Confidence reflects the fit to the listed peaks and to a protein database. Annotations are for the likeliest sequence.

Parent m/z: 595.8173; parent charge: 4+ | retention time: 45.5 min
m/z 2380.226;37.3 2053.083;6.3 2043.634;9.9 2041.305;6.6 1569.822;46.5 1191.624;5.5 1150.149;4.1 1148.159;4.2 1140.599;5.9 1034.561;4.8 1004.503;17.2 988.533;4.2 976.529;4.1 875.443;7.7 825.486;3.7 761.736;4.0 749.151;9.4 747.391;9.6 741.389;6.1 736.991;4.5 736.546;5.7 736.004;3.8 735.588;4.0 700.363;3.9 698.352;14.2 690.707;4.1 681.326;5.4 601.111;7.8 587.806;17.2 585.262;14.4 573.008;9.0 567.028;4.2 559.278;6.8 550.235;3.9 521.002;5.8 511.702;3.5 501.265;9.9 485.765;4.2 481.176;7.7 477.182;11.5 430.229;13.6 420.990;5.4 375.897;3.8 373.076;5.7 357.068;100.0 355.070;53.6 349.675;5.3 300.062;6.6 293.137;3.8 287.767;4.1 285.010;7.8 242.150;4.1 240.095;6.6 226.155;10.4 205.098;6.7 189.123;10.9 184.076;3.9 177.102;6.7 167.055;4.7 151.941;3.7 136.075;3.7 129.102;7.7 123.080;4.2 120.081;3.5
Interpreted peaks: 430.23 -> y_4; 501.27 -> y_5; 700.36 -> y_7; 1569.82 -> y_15; 1034.56 -> y_20++; 761.74 -> y_22+++; 585.26 -> b_6; 698.35 -> b_7; 741.39 -> y_14-NH3++; 681.33 -> b_7-NH3
Leading candidate: PSQSANLLAEAKKLNDAQAPKAD (fairly high, 90%)
Modified residues: none
Chemical formula: C101H170N30O36
Monoisotopic mass: 2379.2394 Da
Neutral mass: 2379.240 Da
Order not shown by the fragments: S2-Q3, S4-N6, A9-D16, A17-Q18, P20-D23

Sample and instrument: The sample was sourced from Homo sapiens. A protease was not used on the sample before the peptides were measured.